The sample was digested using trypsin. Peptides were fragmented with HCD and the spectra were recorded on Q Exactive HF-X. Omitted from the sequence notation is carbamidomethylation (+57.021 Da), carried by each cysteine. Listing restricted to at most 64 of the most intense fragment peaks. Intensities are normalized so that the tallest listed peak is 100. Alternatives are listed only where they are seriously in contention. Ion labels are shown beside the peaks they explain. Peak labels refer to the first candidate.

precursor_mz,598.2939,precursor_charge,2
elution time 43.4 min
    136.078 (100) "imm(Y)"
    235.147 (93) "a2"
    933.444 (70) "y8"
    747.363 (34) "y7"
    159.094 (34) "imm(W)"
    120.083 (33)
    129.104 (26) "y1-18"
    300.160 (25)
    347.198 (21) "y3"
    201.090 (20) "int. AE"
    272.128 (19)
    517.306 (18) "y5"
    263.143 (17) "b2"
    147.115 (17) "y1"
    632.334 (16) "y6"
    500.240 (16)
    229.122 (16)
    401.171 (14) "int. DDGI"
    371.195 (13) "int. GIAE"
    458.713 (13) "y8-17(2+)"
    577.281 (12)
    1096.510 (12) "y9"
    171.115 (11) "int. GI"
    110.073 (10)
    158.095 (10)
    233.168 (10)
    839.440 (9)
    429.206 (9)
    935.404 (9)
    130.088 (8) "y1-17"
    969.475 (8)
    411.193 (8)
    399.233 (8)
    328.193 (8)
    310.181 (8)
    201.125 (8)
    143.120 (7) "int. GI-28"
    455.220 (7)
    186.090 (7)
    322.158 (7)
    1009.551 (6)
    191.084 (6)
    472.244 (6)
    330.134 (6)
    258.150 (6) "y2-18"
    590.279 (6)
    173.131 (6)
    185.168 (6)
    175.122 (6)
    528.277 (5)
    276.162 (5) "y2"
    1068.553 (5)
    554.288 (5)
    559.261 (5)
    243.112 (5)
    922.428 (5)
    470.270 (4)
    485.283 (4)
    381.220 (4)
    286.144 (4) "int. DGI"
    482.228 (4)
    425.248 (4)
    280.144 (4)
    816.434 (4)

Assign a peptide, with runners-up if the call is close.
{"VYWDDGIAEK": 0.99}

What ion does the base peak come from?
Ion imm(Y) is the peak at m/z 136.078: the immonium ion of tyrosine.